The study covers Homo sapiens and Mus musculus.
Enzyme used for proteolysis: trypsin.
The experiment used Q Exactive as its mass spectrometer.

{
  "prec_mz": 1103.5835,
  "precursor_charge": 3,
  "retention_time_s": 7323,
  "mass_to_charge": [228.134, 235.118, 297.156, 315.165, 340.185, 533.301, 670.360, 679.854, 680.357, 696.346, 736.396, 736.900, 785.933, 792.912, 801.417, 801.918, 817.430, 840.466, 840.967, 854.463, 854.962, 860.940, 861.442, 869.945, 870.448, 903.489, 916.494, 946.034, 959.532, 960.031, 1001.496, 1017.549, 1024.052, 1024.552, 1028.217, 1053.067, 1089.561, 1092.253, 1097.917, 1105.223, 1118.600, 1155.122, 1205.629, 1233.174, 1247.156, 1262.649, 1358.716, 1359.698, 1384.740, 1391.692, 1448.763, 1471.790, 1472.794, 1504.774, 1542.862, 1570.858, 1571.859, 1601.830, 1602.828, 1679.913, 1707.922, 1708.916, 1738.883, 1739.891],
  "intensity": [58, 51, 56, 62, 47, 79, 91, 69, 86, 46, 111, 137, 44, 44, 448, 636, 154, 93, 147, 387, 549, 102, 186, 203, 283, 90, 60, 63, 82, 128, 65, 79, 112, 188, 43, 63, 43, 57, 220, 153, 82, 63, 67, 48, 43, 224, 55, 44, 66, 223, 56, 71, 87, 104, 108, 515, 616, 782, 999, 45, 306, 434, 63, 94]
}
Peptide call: LNSVQSSERPLFLVHPIEGSTTVFHSLASR
Certainty: high
Mods: none
Formula: C147H234N42O45
Calculated mass: 3307.7313 Da
Precursor mass error: -0.8 ppm
Species: Homo sapiens
Measured neutral mass: 3307.729 Da
Ions assigned:
228.134  b2
235.118  HP internal
297.156  b3-H2O
315.165  b3
340.185  PIE internal
533.301  y5
670.360  y6
679.854  b12²⁺
680.357  b12²⁺ iso1
696.346  y13²⁺
736.396  b13²⁺
736.900  b13²⁺ iso1
785.933  b14²⁺
792.912  y15-NH3²⁺
801.417  y15²⁺
801.918  y15²⁺ iso1
817.430  y7
854.463  b15²⁺
854.962  b15²⁺ iso1
860.940  y16-H2O²⁺
861.442  y16-NH3²⁺
869.945  y16²⁺
870.448  y16²⁺ iso1
916.494  y8
959.532  b17²⁺
960.031  b17²⁺ iso1
1001.496  b9
1017.549  y9
1024.052  b18²⁺
1024.552  b18²⁺ iso1
1097.917  precursor-NH3³⁺
1118.600  y10
1205.629  y11
1262.649  y12
1358.716  b12
1391.692  y13
1471.790  b13
1472.794  b13 iso1
1504.774  y14
1542.862  a14
1570.858  b14
1571.859  b14 iso1
1601.830  y15
1602.828  y15 iso1
1679.913  a15
1707.922  b15
1708.916  b15 iso1
1738.883  y16
1739.891  y16 iso1